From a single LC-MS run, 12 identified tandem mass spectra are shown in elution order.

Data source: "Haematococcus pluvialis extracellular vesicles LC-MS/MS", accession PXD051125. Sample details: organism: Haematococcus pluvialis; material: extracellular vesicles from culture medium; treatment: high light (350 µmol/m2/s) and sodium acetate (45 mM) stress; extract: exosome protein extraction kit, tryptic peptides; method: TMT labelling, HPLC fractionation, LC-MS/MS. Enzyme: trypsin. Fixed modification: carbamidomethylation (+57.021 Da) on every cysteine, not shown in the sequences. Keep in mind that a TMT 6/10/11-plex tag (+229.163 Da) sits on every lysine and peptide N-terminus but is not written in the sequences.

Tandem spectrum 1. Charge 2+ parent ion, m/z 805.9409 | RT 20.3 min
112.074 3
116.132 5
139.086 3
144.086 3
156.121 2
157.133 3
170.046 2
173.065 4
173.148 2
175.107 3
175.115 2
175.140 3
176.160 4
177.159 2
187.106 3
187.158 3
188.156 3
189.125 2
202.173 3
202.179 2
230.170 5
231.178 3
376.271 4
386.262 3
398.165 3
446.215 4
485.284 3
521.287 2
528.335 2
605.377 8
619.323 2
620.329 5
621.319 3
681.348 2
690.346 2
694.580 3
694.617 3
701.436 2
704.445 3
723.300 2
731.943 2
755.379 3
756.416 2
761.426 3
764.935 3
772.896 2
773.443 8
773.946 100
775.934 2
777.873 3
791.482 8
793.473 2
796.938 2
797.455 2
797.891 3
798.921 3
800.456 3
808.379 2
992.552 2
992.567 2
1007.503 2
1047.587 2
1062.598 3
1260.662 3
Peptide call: M(ox)TAAEASVTQK
Est. probability: 0.90
Also possible: nothing close
Monoisotopic mass: 1609.8751 Da; Precursor error: -4.9 ppm; Protein match: Peptidyl-prolyl cis-trans isomerase (HaLaN_18080, A0A699ZR44)
Fragment assignments: 773.946 [precursor-CH4SO++], 605.377 [y3], 791.482 [y5], 230.170 [cleaved tag], 620.329 [b4], 376.271 [y1], 704.445 [y4], 1062.598 [y8], 521.287 [a3], 796.938 [precursor-H2O++]

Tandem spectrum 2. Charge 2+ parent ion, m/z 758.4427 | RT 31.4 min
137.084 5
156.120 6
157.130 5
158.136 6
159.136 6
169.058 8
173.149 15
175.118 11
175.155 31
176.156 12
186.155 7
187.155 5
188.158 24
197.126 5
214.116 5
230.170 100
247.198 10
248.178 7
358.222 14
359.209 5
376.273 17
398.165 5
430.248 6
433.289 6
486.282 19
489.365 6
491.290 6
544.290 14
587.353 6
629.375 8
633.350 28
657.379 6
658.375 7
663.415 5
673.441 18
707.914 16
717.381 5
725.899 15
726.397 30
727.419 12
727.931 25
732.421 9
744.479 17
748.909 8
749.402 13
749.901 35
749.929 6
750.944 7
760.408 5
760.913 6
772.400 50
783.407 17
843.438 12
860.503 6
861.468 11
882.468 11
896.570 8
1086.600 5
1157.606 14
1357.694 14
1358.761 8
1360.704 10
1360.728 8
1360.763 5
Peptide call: EANLDAPSIK
Est. probability: 0.99
Also possible: nothing close
Monoisotopic mass: 1514.8710 Da; Precursor error: -0.1 ppm
Fragment assignments: 230.170 [cleaved tag], 772.400 [b5], 673.441 [y4], 376.273 [y1], 744.479 [y5], 544.290 [b3], 843.438 [b6], 629.375 [a4], 430.248 [b2], 657.379 [b4], 749.929 [precursor-NH3++], 359.209 [b1]

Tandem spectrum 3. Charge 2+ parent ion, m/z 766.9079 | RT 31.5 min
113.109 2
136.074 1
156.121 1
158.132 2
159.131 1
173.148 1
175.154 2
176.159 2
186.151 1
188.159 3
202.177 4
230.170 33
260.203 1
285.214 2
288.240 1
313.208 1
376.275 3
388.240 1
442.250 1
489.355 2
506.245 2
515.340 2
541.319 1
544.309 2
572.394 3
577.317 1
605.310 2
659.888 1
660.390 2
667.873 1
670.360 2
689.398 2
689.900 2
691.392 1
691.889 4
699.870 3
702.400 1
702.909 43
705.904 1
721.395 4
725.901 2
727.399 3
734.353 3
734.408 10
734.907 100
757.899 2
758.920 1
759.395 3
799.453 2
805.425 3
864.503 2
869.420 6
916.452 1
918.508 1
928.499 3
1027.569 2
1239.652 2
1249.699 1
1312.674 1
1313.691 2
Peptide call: M(ox)EVEYM(ox)LK
Est. probability: 0.90
Also possible: nothing close
Monoisotopic mass: 1531.8032 Da; Precursor error: -1.3 ppm
Fragment assignments: 734.907 [precursor-CH4SO++], 230.170 [cleaved tag], 376.275 [y1], 734.353 [b4], 572.394 [y3-CH4SO], 928.499 [y5], 757.899 [precursor-H2O++], 670.360 [b4-CH4SO], 506.245 [b2], 1027.569 [y6], 605.310 [b3], 799.453 [y4], 489.355 [y2], 442.250 [b2-CH4SO], 136.074 [immonium Y], 577.317 [a3], 541.319 [b3-CH4SO]

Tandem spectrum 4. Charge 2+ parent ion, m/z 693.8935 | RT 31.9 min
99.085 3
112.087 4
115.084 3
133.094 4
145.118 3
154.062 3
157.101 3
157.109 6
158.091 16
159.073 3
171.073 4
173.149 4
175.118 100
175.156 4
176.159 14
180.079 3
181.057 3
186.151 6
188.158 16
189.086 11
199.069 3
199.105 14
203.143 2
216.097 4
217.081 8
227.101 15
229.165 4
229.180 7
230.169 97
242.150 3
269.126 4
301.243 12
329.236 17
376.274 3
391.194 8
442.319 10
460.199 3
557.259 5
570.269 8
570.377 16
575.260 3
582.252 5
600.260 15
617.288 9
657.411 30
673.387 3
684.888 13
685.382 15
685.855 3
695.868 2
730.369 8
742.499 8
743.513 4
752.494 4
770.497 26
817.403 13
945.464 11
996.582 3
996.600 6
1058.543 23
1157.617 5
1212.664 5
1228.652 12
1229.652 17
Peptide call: VLQSLPESER
Est. probability: 0.99
Also possible: nothing close
Monoisotopic mass: 1385.7717 Da; Precursor error: +0.5 ppm; Protein match: Aminoacyl-tRNA synthetase class Ia domain-containing protein (HaLaN_25764, A0A6A0A491)
Fragment assignments: 175.118 [y1], 230.169 [cleaved tag], 657.411 [b4], 770.497 [b5], 1058.543 [y9], 329.236 [b1], 158.091 [y1-NH3], 570.377 [b3], 600.260 [y5-NH3], 685.382 [precursor-NH3++], 227.101 [int(PE)], 199.105 [int(PE-CO)], 817.403 [y7], 684.888 [precursor-H2O++], 301.243 [a1], 189.086 [int(ES-CO)], 945.464 [y8], 442.319 [b2], 617.288 [y5], 217.081 [int(ES)], 391.194 [y3], 742.499 [a5], 730.369 [y6], 996.600 [b7], 157.109 [y1-H2O], 1212.664 [b9], 752.494 [b5-H2O], 216.097 [int(QS)], 112.087 [immonium R-NH3], 199.069 [int(ES-H2O)], 242.150 [int(LQ)]

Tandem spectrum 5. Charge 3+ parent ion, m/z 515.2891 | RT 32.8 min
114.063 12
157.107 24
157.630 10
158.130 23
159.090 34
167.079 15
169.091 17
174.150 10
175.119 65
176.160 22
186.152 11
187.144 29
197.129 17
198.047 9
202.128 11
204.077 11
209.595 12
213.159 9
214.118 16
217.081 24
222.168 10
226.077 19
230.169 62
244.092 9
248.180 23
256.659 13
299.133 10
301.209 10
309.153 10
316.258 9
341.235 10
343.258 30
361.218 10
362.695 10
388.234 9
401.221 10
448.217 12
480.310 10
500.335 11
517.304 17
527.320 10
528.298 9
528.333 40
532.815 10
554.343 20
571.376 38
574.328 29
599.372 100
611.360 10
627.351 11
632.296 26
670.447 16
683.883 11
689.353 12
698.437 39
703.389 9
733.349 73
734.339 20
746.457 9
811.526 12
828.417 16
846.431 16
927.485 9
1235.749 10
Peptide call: LQGAVLTDENVR
Est. probability: 0.99
Also possible: nothing close
Monoisotopic mass: 1542.8569 Da; Precursor error: -7.4 ppm; Protein match: MlaD domain-containing protein (HaLaN_31490, A0A6A0AJ20)
Fragment assignments: 599.372 [b4], 733.349 [y6], 175.119 [y1], 230.169 [cleaved tag], 528.333 [b3], 698.437 [b5], 571.376 [a4], 343.258 [b1], 632.296 [y5], 157.107 [y1-H2O], 846.431 [y7], 828.417 [y7-H2O], 670.447 [a5], 811.526 [b6], 500.335 [a3], 388.234 [y3], 927.485 [y8-H2O]

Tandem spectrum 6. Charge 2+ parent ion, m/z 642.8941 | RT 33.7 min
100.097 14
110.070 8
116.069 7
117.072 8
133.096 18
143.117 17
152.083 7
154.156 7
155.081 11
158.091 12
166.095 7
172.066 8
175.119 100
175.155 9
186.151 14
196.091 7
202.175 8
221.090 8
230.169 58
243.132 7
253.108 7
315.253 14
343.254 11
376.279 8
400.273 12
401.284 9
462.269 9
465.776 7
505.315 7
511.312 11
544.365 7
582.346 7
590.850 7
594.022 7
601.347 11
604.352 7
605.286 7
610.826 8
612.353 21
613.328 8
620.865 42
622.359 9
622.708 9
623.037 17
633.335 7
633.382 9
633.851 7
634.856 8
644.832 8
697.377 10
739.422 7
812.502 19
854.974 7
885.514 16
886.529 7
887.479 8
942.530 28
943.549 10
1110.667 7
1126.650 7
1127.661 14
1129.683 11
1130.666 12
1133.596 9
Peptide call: LGPLTTQAVR
Est. probability: 0.90
Also possible: nothing close
Monoisotopic mass: 1283.7764 Da; Precursor error: -2.2 ppm; Protein match: RNA 3'-terminal phosphate cyclase-like protein (HaLaN_04858, A0A699YHW1)
Fragment assignments: 175.119 [y1], 230.169 [cleaved tag], 942.530 [y9], 812.502 [b6], 885.514 [y8], 158.091 [y1-NH3], 400.273 [b2], 343.254 [b1], 1110.667 [b9]

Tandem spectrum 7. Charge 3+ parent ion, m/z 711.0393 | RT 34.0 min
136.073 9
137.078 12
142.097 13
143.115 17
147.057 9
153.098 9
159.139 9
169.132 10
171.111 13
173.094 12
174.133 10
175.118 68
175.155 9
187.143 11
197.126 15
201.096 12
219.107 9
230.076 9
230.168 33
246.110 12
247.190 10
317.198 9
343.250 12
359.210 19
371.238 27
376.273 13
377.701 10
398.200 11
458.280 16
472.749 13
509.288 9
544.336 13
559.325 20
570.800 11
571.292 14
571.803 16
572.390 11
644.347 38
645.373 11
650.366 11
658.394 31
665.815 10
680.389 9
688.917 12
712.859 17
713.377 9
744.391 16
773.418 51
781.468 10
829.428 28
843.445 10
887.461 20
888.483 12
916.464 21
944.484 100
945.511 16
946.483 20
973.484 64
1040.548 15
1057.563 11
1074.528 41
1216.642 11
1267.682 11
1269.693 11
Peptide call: EVTVDNGLTGSGQCIPVR
Est. probability: 0.99
Also possible: nothing close
Monoisotopic mass: 2130.0942 Da; Precursor error: +0.9 ppm; Protein match: Uncharacterized protein (HaLaN_25535, A0A699ZX31)
Fragment assignments: 944.484 [b7], 175.118 [y1], 973.484 [y9], 773.418 [b5], 1074.528 [y10], 644.347 [y5], 230.168 [cleaved tag], 658.394 [b4], 829.428 [y7], 371.238 [y3], 916.464 [y8], 887.461 [b6], 559.325 [b3], 359.210 [b1], 143.115 [int(GL-CO)], 458.280 [b2], 197.126 [int(PV)], 1040.548 [b8-NH3], 171.111 [int(GL)], 1057.563 [b8], 169.132 [int(PV-CO)], 230.076 [int(DN)]

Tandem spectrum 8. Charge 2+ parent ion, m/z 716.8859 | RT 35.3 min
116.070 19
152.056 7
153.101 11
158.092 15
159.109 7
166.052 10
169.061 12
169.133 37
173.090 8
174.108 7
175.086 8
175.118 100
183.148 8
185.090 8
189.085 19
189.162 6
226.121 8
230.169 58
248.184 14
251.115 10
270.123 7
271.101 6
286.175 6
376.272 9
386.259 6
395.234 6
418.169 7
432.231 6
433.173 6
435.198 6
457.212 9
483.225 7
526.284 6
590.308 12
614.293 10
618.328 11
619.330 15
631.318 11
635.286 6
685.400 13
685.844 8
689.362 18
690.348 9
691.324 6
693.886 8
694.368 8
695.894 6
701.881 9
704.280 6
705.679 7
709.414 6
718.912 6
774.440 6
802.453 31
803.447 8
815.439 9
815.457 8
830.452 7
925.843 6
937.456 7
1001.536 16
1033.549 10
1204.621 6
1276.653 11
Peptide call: SDSVAIPVMER
Est. probability: 0.99
Also possible: nothing close
Monoisotopic mass: 1431.7595 Da; Precursor error: -1.5 ppm; Protein match: Starch synthase, chloroplastic/amyloplastic (HaLaN_12479, A0A699ZA62)
Fragment assignments: 175.118 [y1], 230.169 [cleaved tag], 802.453 [b6], 689.362 [b5], 1001.536 [y9], 158.092 [y1-NH3], 618.328 [b4], 631.318 [y5], 614.293 [y5-NH3], 815.439 [y7], 457.212 [int(PVME)], 418.169 [y3-NH3], 432.231 [b2], 435.198 [y3]

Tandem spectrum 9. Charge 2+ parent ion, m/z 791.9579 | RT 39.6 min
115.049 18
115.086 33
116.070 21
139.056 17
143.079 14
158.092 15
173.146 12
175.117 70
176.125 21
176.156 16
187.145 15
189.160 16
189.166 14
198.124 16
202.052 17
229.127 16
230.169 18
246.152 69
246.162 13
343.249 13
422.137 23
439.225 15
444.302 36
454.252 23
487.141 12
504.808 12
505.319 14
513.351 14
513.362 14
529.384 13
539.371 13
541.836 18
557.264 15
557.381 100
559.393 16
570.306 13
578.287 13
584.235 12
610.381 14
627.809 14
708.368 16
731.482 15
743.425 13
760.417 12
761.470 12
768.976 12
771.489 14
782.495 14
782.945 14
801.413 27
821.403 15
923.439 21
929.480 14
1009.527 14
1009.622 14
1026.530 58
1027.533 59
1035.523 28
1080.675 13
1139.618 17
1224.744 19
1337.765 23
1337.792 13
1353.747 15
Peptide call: LTIPQNLAAADAR
Est. probability: 0.99
Also possible: nothing close
Monoisotopic mass: 1581.9041 Da; Precursor error: -1.8 ppm; Protein match: Exosome RNA helicase MTR4-like beta-barrel domain-containing protein (HaLaN_25844, A0A699ZXX3)
Fragment assignments: 557.381 [b3], 175.117 [y1], 246.152 [y2], 1027.533 [y10 13C], 1026.530 [y10], 444.302 [b2], 801.413 [y8], 1337.765 [b11], 230.169 [cleaved tag], 1139.618 [y11], 229.127 [y2-NH3], 158.092 [y1-NH3], 557.264 [y6-NH3], 782.945 [precursor-H2O++], 782.495 [b5], 929.480 [y9], 1009.622 [b7], 343.249 [b1], 570.306 [y11++], 529.384 [a3], 1080.675 [b8], 539.371 [b3-H2O]

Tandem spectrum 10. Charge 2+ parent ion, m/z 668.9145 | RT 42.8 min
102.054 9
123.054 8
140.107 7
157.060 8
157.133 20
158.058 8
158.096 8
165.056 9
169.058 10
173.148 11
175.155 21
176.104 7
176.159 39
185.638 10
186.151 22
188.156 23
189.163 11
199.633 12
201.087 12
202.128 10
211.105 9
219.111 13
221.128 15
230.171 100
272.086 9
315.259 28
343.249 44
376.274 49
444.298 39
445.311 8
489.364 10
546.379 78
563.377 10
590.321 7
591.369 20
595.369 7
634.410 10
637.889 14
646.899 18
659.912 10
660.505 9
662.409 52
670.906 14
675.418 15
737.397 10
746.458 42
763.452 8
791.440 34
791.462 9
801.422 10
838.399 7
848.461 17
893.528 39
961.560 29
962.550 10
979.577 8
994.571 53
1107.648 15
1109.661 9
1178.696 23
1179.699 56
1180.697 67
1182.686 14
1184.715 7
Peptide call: LTFAEGIK
Est. probability: 0.99
Also possible: nothing close
Monoisotopic mass: 1335.8168 Da; Precursor error: -1.7 ppm
Fragment assignments: 230.171 [cleaved tag], 546.379 [y3], 994.571 [y7], 662.409 [b4], 376.274 [y1], 343.249 [b1], 746.458 [y5], 893.528 [y6], 444.298 [b2], 791.440 [b5], 961.560 [b7], 315.259 [a1], 591.369 [b3], 848.461 [b6], 675.418 [y4], 219.111 [int(FA)], 201.087 [int(AE)], 634.410 [a4], 563.377 [a3], 659.912 [precursor-H2O++], 489.364 [y2], 102.054 [immonium E], 763.452 [a5]

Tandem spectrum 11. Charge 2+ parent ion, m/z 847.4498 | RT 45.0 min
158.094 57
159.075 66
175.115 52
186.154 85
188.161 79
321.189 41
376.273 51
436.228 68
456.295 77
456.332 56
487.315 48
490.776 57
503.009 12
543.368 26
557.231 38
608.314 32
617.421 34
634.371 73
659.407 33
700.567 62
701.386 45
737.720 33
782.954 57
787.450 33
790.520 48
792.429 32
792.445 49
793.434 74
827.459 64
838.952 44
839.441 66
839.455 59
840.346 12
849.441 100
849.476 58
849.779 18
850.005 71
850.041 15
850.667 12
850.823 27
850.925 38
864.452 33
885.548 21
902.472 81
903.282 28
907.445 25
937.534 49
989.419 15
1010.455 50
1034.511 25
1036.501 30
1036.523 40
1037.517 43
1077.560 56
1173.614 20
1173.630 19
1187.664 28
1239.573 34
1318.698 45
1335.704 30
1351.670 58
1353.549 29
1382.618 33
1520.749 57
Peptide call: LLSDEDIASFQAR
Est. probability: 0.99
Also possible: nothing close
Monoisotopic mass: 1692.8886 Da; Precursor error: -2.1 ppm
Fragment assignments: 902.472 [b6], 839.455 [precursor-NH3++ 13C], 1351.670 [y12], 158.094 [y1-NH3], 456.332 [b2], 838.952 [precursor-NH3++], 787.450 [b5], 792.429 [y7], 608.314 [y5], 1036.501 [y9], 543.368 [b3], 907.445 [y8], 1173.614 [b9]

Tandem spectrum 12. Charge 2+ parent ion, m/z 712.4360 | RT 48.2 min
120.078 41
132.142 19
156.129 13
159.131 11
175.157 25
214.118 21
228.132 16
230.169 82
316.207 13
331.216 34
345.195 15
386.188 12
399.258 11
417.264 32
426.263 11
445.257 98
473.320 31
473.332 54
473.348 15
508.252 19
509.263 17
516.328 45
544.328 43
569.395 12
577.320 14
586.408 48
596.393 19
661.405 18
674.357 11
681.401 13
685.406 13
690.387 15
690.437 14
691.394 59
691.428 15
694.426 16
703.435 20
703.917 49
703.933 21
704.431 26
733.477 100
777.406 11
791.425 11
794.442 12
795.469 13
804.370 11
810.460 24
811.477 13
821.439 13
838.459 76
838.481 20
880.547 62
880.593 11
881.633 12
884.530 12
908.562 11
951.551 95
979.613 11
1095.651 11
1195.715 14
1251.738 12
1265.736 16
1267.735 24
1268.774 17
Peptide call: TNVFFIPK
Est. probability: 0.99
Also possible: nothing close
Monoisotopic mass: 1422.8641 Da; Precursor error: -4.6 ppm
Fragment assignments: 733.477 [y4], 445.257 [b2], 951.551 [b6], 230.169 [cleaved tag], 838.459 [b5], 880.547 [y5], 691.394 [b4], 473.332 [y2], 586.408 [y3], 516.328 [a3], 544.328 [b3], 120.078 [immonium F], 331.216 [b1], 417.264 [a2], 704.431 [precursor-NH3++ 13C], 214.118 [int(NV)], 703.933 [precursor-NH3++], 703.435 [precursor-H2O++], 508.252 [int(NVFF)], 821.439 [b5-NH3], 674.357 [b4-NH3], 979.613 [y6]